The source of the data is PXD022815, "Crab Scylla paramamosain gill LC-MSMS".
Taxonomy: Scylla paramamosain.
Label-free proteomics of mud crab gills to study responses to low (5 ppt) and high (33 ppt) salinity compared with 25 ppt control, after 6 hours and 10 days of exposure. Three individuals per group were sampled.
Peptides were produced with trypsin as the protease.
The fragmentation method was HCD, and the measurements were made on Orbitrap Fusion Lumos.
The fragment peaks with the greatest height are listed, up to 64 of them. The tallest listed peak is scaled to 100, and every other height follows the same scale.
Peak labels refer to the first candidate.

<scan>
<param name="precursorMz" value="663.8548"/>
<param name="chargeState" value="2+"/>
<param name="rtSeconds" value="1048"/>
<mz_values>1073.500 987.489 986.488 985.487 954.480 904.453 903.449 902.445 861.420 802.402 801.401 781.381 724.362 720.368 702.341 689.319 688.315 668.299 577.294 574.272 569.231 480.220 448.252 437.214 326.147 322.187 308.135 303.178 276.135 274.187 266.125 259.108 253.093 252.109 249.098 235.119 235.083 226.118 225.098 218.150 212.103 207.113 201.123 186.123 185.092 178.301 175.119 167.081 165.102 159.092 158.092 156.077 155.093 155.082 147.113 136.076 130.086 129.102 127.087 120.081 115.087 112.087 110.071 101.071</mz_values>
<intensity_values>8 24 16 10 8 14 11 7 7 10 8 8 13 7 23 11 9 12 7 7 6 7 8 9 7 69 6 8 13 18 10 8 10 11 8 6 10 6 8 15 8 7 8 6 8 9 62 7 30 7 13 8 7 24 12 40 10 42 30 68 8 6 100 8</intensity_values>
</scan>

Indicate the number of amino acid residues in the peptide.
Number of residues: 12.

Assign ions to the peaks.
147.11,y1+
218.15,y2+
326.15,b3+
569.23,b5+
668.30,b6+
781.38,b7+
129.10,y1-H2O+
130.09,y1-NH3+
201.12,y2-NH3+
308.14,b3-H2O+
101.07,imm Q
110.07,imm H

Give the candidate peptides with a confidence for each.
{"TSHQDVLNTIAK": "very high"}
Probable second peptide in the scan: FQM(ox)TLNHDFR, 2+, precursor 662.81. Ions: y1+ 175.12, b2+ 276.14, y2+ 322.19, y3+ 437.21, y4+ 574.27, y5+ 688.32, y6+ 801.40, y7+ 902.45